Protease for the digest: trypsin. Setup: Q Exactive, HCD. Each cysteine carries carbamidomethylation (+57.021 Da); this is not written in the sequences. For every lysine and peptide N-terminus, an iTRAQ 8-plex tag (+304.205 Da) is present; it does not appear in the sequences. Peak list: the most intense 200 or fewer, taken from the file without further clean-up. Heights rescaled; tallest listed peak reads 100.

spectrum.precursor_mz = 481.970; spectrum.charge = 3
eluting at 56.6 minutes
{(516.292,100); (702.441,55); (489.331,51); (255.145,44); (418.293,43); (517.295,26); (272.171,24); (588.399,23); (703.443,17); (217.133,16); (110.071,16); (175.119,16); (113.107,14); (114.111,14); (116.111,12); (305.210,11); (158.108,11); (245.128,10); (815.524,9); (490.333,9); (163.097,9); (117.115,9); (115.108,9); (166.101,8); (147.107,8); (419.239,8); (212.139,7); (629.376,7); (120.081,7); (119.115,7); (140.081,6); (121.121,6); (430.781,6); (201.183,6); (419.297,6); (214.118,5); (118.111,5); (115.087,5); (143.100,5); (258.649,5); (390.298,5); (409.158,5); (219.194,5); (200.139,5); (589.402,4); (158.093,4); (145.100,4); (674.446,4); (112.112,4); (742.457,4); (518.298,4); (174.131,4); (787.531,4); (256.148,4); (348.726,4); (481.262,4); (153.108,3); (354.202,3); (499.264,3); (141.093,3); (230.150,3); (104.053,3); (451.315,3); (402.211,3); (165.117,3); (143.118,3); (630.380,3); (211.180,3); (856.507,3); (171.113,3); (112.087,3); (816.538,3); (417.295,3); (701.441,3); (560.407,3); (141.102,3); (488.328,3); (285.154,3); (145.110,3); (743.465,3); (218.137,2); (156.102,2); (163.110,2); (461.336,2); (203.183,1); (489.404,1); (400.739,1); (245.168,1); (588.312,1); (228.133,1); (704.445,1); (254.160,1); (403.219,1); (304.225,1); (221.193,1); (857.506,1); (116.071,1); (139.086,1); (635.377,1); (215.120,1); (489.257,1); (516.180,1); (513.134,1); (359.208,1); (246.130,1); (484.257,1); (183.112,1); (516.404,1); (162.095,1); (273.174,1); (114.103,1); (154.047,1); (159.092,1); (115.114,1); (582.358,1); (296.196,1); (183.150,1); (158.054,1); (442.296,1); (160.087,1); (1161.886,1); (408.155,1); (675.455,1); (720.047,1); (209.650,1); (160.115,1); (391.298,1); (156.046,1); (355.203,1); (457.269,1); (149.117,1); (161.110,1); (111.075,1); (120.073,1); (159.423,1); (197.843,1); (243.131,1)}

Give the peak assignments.
y1 175.119, y2 272.171, y3 419.239, y4 516.292, y4++ 258.649, y5 629.376, y6 742.457, y7 856.507, b1 418.293, b2 489.331, b3 588.399, b4 702.441, b5 815.524, y1-NH3 158.093, y2-H2O 254.160, y2-NH3 255.145, y3-NH3 402.211, y4-NH3 499.264, a1 390.298, a2 461.336, a3 560.407, a4 674.446, a5 787.531, int(AV-CO) 143.118, int(AV) 171.113, int(NL-CO) 200.139, int(VN) 214.118, int(PF-CO) 217.133, int(NL) 228.133, int(PF) 245.128, int(AVN) 285.154, R-NH3 immonium 112.087, whole tag 305.210, reporter ion 113.107, reporter ion 114.103, reporter ion 114.111, reporter ion 115.108, reporter ion 115.114, reporter ion 116.111, reporter ion 117.115, reporter ion 118.111, reporter ion 119.115, reporter ion 121.121, int(VN) isotope 215.120, int(PF-CO) isotope 218.137, int(PF) isotope 246.130, y2-NH3 isotope 256.148, y2 isotope 273.174, a1 isotope 391.298, b1 isotope 419.297, b2 isotope 490.333, y4 isotope 517.295, y4 2nd isotope 518.298, b3 isotope 589.402, y5 isotope 630.380, a4 isotope 675.455, b4 isotope 703.443, b4 2nd isotope 704.445, y6 isotope 743.465, y7 isotope 857.506

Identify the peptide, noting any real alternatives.
IAVNLIPFPR
Estimated confidence: 99%

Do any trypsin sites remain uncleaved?
No missed sites.